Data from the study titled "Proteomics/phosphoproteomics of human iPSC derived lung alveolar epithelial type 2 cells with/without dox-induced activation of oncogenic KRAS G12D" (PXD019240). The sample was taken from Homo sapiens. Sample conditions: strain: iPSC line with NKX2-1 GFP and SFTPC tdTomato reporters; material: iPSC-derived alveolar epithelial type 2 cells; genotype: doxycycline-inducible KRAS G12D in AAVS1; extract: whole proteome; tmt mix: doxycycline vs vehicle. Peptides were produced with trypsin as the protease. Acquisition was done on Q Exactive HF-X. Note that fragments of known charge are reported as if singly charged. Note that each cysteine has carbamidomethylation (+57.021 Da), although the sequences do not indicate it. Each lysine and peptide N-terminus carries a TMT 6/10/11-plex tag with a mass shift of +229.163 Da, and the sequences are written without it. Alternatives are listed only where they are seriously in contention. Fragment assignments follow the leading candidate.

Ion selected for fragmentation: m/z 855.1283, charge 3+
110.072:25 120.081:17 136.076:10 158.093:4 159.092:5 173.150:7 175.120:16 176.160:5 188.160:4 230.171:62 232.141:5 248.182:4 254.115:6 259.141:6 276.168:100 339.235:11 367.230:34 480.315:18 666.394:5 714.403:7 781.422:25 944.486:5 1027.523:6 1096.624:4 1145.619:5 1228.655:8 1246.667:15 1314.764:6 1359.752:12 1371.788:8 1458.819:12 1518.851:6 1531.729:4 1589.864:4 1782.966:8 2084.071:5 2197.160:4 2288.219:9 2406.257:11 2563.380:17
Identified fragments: imm H at 110.072; imm F at 120.081; imm Y at 136.076; y1-NH3 at 158.093; imm W at 159.092; y1 at 175.120; whole tag at 230.171; y2-NH3 at 259.141; y2 at 276.168; a1 at 339.235; b1 at 367.230; b2 at 480.315; b3 at 666.394; b4 at 781.422; b5 at 944.486; b6-H2O at 1027.523; y9 at 1314.764; y10 at 1371.788; y11 at 1518.851; y13 at 1782.966; y15 at 2084.071; y16 at 2197.160; b15 at 2288.219; p at 2563.380
Possible sequences: {"HLWDYTFGPEKLNIDTR": "very strong"}
Modified residues: only the fixed ones | Calculated mass: 2562.3637 Da | Backbone bonds with an ion: 10 of 16 | From protein: Actin-related protein 2 (ACTR2, P61160) | Position in protein: 87-103 | Order not fixed by the main ion series: P9-D15